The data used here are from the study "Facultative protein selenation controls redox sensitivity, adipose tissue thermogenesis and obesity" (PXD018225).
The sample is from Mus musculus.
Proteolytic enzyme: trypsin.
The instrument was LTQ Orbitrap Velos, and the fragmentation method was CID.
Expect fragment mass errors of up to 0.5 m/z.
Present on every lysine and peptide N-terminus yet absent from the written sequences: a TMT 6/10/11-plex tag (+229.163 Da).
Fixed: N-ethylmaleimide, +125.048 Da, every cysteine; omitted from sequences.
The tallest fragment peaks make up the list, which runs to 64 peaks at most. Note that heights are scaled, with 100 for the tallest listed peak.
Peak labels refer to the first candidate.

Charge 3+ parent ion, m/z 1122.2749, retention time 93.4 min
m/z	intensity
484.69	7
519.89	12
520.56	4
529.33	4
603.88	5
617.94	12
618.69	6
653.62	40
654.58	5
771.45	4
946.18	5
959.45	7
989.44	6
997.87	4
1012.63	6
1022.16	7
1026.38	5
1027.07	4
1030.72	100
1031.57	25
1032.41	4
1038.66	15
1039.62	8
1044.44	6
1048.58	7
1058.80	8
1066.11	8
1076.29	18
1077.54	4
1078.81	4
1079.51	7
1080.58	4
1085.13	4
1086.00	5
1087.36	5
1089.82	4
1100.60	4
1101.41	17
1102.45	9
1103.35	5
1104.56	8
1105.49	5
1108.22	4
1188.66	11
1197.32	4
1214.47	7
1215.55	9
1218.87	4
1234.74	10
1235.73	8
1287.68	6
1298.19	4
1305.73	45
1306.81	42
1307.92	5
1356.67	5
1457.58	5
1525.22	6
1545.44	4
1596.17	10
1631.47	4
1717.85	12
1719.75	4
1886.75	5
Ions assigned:
y19++ 1030.72
b9 1305.73
b9 13C 1306.81
b9++ 653.62
b18++ 1076.29
y9 1101.41
b6 1038.66
b6++ 519.89
b8++ 617.94
b8 1234.74
b27++ 1596.17
y9 13C 1102.45
y20++ 1066.11
b8 13C 1235.73
b6 13C 1039.62
y10 1214.47
b9-H2O 1287.68
y8 1044.44
y13 1457.58
b3 771.45
Match: SPKPVAPVAPPFSSSSGVLGNGLCELDR
Confidence in the match: very strong, 99%
Mods: only the fixed ones; Chemical formula: C144[13C]8H244N36[15N]2O45S; Calculated mass: 3363.7903 Da; Share of listed intensity explained: 60%; Bonds covered: 9 of 27; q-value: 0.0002; Measured neutral mass: 3363.803 Da